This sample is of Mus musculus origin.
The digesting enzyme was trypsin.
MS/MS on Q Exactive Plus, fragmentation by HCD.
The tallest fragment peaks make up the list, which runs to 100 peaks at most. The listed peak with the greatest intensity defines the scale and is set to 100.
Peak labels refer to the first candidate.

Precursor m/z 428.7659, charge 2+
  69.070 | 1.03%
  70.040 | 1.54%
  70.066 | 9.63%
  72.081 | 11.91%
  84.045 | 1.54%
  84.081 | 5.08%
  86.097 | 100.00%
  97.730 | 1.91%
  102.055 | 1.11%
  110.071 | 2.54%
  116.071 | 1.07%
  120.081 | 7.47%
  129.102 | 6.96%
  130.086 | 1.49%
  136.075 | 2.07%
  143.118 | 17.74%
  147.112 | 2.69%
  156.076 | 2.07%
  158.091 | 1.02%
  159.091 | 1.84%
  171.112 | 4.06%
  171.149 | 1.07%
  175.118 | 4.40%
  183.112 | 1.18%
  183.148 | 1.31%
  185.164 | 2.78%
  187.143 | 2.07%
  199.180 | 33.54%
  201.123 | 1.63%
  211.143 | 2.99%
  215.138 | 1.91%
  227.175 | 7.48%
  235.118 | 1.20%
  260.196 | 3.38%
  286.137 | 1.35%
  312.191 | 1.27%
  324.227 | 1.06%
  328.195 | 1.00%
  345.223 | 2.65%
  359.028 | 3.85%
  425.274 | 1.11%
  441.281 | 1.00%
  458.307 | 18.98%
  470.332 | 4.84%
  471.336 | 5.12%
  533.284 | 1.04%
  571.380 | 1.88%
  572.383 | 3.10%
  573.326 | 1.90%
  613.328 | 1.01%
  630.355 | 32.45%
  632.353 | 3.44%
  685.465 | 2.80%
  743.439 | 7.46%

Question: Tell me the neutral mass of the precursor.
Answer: The neutral mass is 855.517 Da, from (m/z − 1.00728) × 2.

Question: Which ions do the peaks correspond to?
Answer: [(175.118, "y1"), (345.223, "y3"), (458.307, "y4"), (630.355, "y6"), (743.439, "y7"), (227.175, "b2"), (158.091, "y1-NH3"), (328.195, "y3-NH3"), (441.281, "y4-NH3"), (613.328, "y6-NH3"), (199.180, "a2"), (143.118, "int(LG-CO)"), (171.112, "int(LG)"), (286.137, "int(LGD)"), (86.097, "imm L/I")]

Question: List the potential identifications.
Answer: LLGDLGLR [98%]

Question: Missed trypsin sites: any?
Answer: Missed sites: 0.

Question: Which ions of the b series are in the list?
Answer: b2.